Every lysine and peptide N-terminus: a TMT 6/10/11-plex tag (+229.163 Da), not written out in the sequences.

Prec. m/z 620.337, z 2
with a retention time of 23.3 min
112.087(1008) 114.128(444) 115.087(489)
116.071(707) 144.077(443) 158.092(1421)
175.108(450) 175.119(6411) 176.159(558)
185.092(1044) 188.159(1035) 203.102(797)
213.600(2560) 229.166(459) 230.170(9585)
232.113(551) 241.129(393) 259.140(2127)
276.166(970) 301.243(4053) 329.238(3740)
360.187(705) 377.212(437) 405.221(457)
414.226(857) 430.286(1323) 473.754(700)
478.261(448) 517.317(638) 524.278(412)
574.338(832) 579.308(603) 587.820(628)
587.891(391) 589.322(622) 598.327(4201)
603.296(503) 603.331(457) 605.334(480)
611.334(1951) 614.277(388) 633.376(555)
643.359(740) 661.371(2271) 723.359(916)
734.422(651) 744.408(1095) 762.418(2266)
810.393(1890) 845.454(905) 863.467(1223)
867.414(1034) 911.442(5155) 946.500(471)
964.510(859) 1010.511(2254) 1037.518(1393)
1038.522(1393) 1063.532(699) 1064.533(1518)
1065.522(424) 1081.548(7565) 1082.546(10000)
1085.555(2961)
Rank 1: VTSGSTTTTR (confidence 99%)
Modifications: only the fixed ones
Elemental formula: C47[13C]4H91N14[15N]O20
Calculated mass: 1238.6669 Da
Explained intensity: 55%
Backbone bonds with an ion: 9 of 9
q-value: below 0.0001
Measured neutral mass: 1238.659 Da
Peak annotations: 112.087 imm R-17, 158.092 y1-17, 175.108 internal TT-28, 175.119 y1, 185.092 internal TT-18, 203.102 internal TT, 230.170 tag ion, 259.140 y2-17, 276.166 y2, 301.243 a1, 329.238 b1, 360.187 y3-17, 377.212 y3, 430.286 b2, 478.261 y4, 517.317 b3, 574.338 b4, 579.308 y5, 611.334 precursor-18^2+, 633.376 a5, 643.359 b5-18, 661.371 b5, 723.359 y7, 734.422 a6, 744.408 b6-18, 762.418 b6, 810.393 y8, 845.454 b7-18, 863.467 b7, 911.442 y9, 946.500 b8-18, 964.510 b8

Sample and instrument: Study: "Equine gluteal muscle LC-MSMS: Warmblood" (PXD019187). The sample analysed here came from Equus caballus. Conditions of this sample: strain: Warmblood; material: gluteus medius muscle; mixed groups: myofibrillar myopathy and control horses in one TMT10 set; extract: RIPA buffer protein extract, tryptic peptides. Digested with trypsin. The peptides were measured on Q Exactive HF.